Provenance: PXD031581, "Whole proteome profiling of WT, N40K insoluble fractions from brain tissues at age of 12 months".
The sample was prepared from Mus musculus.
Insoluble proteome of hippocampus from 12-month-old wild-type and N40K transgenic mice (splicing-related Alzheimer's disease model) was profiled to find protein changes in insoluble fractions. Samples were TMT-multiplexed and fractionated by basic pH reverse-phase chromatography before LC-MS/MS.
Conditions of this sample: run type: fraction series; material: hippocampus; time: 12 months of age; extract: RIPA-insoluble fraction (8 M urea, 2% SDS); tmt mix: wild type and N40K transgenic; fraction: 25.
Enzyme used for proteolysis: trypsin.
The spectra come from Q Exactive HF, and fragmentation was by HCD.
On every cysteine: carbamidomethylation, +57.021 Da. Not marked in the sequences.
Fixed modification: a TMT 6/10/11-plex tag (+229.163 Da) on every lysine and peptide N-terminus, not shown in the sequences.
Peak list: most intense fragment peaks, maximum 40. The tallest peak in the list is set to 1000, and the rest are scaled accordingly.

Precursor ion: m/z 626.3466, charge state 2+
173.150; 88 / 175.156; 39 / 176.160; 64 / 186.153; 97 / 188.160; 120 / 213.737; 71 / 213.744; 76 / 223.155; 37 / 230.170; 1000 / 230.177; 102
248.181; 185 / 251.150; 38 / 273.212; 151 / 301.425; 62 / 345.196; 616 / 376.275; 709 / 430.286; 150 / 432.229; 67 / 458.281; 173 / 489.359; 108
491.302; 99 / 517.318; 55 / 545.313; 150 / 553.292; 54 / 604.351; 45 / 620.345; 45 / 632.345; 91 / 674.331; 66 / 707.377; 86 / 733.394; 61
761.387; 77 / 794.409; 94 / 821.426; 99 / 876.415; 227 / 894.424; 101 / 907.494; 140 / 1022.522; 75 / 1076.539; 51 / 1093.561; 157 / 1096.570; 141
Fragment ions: 376.28 y1, 491.30 y2, 620.35 y3, 707.38 y4, 794.41 y5, 907.49 y6, 345.20 b1, 458.28 b2, 545.31 b3, 632.35 b4, 761.39 b5, 876.42 b6, 430.29 a2, 517.32 a3, 604.35 a4, 733.39 a5, 230.17 whole tag
Suggested sequence: DLSSEDK, probability 98%
Formula: C47[13C]8H92N10[15N]2O20 | Theoretical neutral mass: 1250.6760 Da | Mass error: +2.1 ppm | Share of listed intensity explained: 65% | Bonds covered: 6 of 6 | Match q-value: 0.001 | Protein: Tetraspanin-2 (Tspan2, Q922J6) | Position in protein: 44-50 | Taxon: Mus musculus | Order taken from the database: none